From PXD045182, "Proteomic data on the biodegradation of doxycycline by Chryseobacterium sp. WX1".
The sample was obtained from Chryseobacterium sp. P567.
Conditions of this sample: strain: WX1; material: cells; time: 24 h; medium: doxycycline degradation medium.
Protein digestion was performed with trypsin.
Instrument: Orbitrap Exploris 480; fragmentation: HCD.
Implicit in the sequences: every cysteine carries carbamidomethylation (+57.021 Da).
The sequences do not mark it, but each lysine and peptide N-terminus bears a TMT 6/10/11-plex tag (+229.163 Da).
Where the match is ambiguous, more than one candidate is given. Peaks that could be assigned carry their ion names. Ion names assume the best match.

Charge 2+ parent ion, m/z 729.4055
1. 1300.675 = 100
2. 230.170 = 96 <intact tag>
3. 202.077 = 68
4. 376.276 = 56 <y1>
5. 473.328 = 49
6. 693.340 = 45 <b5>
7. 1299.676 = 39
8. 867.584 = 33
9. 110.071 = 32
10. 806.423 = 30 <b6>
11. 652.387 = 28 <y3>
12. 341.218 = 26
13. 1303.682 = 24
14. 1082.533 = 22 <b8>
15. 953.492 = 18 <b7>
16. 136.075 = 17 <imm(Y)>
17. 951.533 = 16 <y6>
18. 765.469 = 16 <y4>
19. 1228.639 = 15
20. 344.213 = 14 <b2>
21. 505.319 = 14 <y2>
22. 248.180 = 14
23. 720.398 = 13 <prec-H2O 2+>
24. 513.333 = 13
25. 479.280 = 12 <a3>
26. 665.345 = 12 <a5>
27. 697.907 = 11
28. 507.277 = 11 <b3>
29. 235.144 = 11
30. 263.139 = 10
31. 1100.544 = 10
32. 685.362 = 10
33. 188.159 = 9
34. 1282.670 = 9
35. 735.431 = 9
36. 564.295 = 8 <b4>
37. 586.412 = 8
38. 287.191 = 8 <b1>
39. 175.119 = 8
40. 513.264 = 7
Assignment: GGYGEIFEK [0.99]
Modified residues: only the fixed ones | Elemental formula: C62[13C]8H106N12[15N]2O19